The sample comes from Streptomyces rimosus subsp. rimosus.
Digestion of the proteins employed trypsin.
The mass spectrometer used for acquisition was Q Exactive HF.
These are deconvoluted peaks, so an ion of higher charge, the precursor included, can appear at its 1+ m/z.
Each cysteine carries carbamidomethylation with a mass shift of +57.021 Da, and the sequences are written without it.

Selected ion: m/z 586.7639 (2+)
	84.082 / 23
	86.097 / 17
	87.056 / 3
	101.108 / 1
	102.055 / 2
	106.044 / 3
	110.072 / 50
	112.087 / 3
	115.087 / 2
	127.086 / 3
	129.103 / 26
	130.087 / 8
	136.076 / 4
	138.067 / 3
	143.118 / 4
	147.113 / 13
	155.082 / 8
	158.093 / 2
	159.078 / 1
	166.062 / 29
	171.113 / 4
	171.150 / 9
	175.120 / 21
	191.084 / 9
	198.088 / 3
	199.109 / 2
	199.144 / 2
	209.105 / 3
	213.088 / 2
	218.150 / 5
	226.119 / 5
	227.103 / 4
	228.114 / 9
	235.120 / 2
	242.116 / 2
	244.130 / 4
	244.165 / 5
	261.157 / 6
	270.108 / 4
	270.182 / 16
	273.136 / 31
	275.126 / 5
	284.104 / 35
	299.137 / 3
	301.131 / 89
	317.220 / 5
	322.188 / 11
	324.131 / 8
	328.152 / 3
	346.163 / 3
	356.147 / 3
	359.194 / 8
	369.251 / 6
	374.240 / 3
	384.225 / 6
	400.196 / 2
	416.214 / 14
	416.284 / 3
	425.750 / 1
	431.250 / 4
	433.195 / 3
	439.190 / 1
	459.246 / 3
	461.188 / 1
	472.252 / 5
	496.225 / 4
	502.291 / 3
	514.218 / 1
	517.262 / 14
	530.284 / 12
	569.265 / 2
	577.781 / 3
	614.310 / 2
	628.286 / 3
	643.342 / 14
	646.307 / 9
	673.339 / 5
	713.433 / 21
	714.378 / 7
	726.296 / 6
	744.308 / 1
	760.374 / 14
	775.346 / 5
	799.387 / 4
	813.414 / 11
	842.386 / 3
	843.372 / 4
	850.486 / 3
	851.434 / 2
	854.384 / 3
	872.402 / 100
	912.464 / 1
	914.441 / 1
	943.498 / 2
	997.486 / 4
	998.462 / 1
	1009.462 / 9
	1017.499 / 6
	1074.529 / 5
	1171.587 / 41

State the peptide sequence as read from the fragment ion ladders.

Precursor (2+) at m/z 586.7639: neutral mass 1171.513 Da.

Start at 19.018 (water plus a proton) and follow the y series from the C-terminus:
y1 147.113: +128.095 = K
y3 359.194: +212.081 = tentatively D + P, order unknown
y4 416.214: +57.020 = G
y5 517.262: +101.048 = T
y6 646.307: +129.045 = E
y7 775.346: +129.039 = E
y8 872.402: +97.056 = P
y9 1009.462: +137.060 = H
From the final y ion to the whole peptide (MH+): 163.06 = Y

Sequence with mass gaps: YHPEETG{212.081}K.

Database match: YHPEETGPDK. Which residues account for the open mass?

212.081 Da is PD, whose residues add up to 212.080.
Peptide mass: 1171.515 Da (calculated).

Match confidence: almost certain, 99%
Peaks accounted for: 84.082 -> imm. K-NH3, 101.108 -> imm. K, 102.055 -> imm. E, 110.072 -> imm. H, 127.086 -> internal-GP-CO, 129.103 -> y1-H2O, 130.087 -> y1-NH3, 136.076 -> imm. Y, 147.113 -> y1, 155.082 -> internal-GP, 159.078 -> internal-TG, 199.109 -> internal-PE-CO, 213.088 -> internal-PD, 227.103 -> internal-PE, 235.120 -> internal-HP, 244.130 -> y2-H2O, 270.108 -> internal-GPD, 273.136 -> a2, 301.131 -> b2, 356.147 -> internal-PEE, 359.194 -> y3, 416.214 -> y4, 496.225 -> y9-H2O++, 514.218 -> internal-PEETG, 517.262 -> y5, 646.307 -> y6, 775.346 -> y7, 854.384 -> y8-H2O, 872.402 -> y8, 1009.462 -> y9